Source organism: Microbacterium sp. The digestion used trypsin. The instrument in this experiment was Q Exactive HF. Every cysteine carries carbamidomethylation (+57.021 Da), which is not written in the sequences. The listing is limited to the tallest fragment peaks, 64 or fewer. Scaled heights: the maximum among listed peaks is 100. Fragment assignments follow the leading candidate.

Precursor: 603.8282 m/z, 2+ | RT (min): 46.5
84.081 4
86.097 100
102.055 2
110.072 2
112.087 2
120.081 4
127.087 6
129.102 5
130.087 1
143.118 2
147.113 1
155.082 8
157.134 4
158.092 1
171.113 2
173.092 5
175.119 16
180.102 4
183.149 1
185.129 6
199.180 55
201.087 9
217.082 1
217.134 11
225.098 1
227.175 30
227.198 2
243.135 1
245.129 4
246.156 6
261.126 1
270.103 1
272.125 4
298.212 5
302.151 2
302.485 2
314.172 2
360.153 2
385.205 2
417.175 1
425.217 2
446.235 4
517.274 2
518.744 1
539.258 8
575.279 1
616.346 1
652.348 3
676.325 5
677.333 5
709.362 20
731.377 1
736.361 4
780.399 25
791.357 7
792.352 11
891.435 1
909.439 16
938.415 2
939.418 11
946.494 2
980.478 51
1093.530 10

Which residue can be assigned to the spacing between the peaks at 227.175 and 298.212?
Measured gap 71.037 versus residue mass 71.037: a match to alanine (A).

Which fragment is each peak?
y1 +R: 175.12
y3 +SY: 425.22
y4 +N: 539.26
y6 +GL: 709.36
y7 +A: 780.40
y8 +E: 909.44
y9 +A: 980.48
b2 +LL: 227.18
b3 +A: 298.21
y1-17: 158.09
y8-18: 891.44
a2: 199.18
internal GL-28: 143.12
internal LA-28: 157.13
internal GL: 171.11
internal AE-28: 173.09
internal LA: 185.13
internal AE: 201.09
internal AEA: 272.13
internal LAE: 314.17
internal LAEA: 385.21
L/I immonium: 86.10
E immonium: 102.06
R-17 immonium: 112.09

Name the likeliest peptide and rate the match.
{"LLAEAGLNSYR": "99%"}

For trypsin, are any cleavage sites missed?
Missed sites: 0.

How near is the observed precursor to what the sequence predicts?
The error is +1.2 ppm, given a calculated m/z of 603.8275.